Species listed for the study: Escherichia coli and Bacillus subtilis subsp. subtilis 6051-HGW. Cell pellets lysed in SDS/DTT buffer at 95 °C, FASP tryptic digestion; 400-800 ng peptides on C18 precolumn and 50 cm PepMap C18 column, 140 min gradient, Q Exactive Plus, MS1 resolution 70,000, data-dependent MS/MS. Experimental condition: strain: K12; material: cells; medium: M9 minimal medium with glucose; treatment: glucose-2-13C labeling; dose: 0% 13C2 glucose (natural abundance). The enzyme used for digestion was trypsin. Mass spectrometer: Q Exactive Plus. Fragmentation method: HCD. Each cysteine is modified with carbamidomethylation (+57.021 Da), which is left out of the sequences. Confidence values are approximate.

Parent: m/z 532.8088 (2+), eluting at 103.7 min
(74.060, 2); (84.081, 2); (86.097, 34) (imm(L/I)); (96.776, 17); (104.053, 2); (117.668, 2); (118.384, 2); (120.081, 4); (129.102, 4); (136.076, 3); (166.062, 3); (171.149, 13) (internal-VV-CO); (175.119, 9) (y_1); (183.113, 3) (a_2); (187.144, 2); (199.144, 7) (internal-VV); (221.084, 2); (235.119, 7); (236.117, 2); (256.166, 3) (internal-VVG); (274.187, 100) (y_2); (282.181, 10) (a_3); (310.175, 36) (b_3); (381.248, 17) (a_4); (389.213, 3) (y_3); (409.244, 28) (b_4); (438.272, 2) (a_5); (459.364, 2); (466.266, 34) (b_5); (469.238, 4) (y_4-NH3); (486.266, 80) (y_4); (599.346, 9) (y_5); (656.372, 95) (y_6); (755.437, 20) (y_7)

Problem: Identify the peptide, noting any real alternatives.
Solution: [Gln->pyro-Glu]-QVVVGLPDVR
Estimated confidence: 0.99

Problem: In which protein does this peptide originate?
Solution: ATP-dependent zinc metalloprotease FtsH (ftsH, Q8X9L0, Escherichia coli), residues 316 to 325.